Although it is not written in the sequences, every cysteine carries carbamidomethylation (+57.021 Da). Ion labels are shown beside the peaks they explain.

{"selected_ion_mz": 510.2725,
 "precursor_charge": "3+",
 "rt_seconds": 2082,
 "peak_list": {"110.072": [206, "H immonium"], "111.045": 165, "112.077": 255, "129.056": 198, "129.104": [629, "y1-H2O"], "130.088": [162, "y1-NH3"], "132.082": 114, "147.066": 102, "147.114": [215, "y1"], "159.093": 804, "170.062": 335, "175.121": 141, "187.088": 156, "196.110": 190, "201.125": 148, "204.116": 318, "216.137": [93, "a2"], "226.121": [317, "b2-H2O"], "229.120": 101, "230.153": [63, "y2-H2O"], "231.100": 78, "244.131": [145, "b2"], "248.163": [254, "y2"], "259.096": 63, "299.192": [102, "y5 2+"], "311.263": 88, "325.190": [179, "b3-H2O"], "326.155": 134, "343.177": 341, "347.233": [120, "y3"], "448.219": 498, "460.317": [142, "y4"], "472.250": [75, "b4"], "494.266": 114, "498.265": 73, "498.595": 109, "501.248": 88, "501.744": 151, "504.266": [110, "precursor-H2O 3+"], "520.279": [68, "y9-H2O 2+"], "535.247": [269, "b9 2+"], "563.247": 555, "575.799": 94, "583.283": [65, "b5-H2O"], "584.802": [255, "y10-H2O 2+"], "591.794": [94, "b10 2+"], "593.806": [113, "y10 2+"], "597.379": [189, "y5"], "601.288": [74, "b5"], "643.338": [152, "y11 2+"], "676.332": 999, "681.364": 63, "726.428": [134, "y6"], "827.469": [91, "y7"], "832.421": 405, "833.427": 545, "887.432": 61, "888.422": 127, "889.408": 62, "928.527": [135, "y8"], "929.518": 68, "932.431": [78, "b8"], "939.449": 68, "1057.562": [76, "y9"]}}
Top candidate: (fo)-SKVEETTEHLVTK
Probability correct: 0.55
Runners-up: S(fo)KVEETTEHLVTK 0.30
Precursor neutral mass: 1527.796 Da

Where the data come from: organism=Homo sapiens. Sample details: strain: HEK293T; material: cells; extract: anti-Flag M2 immunoprecipitate, SDS-PAGE gel; method: LCQ Classic ion trap MS/MS. Protease: trypsin. Method used for fragmentation: HCD.